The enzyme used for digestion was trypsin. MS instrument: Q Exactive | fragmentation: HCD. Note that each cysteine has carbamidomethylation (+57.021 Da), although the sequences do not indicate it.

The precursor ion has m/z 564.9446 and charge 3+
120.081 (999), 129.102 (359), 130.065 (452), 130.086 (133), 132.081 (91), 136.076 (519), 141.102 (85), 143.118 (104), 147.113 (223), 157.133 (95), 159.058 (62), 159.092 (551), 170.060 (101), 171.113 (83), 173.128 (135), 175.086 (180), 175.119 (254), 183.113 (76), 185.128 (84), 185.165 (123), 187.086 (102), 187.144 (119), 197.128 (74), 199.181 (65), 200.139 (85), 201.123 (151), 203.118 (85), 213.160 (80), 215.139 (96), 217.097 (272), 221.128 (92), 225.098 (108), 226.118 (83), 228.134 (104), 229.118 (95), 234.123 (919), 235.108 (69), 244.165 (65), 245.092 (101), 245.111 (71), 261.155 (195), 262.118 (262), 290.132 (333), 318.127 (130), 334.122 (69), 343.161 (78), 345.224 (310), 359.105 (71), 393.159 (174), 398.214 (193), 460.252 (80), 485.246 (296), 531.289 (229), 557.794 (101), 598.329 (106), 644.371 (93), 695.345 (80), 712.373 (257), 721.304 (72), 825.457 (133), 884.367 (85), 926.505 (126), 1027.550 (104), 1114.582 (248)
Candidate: NFMWSTTLNLSHNK
Match probability: 99%
Modified residues: none; Calculated mass: 1691.8090 Da; Precursor mass error: +1.8 ppm; Matched intensity: 61%; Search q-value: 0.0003; Precursor neutral mass: 1691.812 Da; Order not fixed by the main ion series: N1-F2
Marked peaks:
120.081,imm F
129.102,y1-H2O
130.086,y1-NH3
147.113,y1
159.092,imm W
173.128,internal-LS-CO
183.113,internal-LS-H2O
187.144,internal-TL-CO
197.128,internal-TL-H2O
200.139,internal-LN-CO
201.123,internal-LS
215.139,internal-TL
225.098,internal-SH
228.134,internal-LN
234.123,a2
245.092,b2-NH3
261.155,y2
262.118,b2
290.132,internal-STT
318.127,internal-MW
393.159,b3
398.214,y3
485.246,y4
557.794,y10^2
598.329,y5
695.345,y6-NH3
712.373,y6
825.457,y7
926.505,y8
1027.550,y9
1114.582,y10